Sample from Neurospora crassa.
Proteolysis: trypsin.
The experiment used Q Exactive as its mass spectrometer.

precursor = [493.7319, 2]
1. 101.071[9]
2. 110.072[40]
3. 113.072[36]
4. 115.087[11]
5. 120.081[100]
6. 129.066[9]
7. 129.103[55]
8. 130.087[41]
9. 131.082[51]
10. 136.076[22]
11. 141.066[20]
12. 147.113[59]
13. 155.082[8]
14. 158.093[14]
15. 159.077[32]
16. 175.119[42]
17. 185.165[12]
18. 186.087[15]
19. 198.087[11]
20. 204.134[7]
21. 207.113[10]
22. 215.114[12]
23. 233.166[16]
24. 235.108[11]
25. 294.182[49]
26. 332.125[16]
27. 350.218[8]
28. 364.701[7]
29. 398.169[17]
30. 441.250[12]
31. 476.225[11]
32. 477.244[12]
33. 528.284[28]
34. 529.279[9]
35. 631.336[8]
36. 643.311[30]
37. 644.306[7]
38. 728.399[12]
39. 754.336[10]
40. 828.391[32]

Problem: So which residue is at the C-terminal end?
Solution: Lysine (K).

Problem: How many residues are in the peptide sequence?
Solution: 9 amino acid residues.

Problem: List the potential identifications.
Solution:
- GTGQDSFFK - firm

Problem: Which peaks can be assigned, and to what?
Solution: 101.07: immonium Q | 120.08: immonium F | 129.10: y1-H2O | 130.09: y1-NH3 | 131.08: a2 | 141.07: b2-H2O | 147.11: y1 | 158.09: internal-GQ-CO | 159.08: b2 | 186.09: internal-GQ | 198.09: b3-H2O | 207.11: internal-SF-CO | 235.11: internal-SF | 294.18: y2 | 441.25: y3 | 528.28: y4 | 643.31: y5 | 754.34: y6-NH3 | 828.39: y7

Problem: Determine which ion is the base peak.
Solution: For m/z 120.081, the assignment is immonium F: the immonium ion of phenylalanine.